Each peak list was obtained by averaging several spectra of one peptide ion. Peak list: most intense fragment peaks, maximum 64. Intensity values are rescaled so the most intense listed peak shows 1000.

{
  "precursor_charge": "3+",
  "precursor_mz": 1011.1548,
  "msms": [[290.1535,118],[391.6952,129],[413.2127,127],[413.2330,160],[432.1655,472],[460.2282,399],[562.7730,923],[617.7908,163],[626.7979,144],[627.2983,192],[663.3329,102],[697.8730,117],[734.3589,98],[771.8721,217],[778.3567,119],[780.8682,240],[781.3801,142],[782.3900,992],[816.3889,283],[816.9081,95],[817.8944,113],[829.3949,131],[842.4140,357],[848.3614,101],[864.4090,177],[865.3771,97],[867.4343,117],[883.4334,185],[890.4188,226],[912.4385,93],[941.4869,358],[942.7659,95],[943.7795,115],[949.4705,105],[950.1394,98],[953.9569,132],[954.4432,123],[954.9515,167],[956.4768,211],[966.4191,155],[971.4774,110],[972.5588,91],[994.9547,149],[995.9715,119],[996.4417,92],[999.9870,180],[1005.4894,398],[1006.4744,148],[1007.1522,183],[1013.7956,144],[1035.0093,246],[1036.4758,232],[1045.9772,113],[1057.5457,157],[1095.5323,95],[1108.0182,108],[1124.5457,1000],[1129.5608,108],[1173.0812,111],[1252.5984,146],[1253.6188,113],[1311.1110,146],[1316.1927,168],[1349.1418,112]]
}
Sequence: GDSATPVTLVTSTMQ[+0.9840]AAFQPGSTPPQPGMR
Est. probability: 0.75
Alternatives: GDSATPVTLVTSTMQAAFQ[+0.9840]PGSTPPQPGMR [0.15]
Positional isomers that this scan does not fully resolve.
Identified fragments for the leading candidate:
y11	1124.5457
y7	782.3900
y11++	562.7730
b5	432.1655
y4	460.2282
b10	941.4869
b9	842.4140
y12++ 13C	627.2983
y8	883.4334
y12-H2O++	617.7908
y12	1252.5984
y12++	626.7979
y7++	391.6952
y12 13C	1253.6188
y20++	1045.9772
b12	1129.5608

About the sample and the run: The sample under study is from Zea mays. Acquired with CID fragmentation.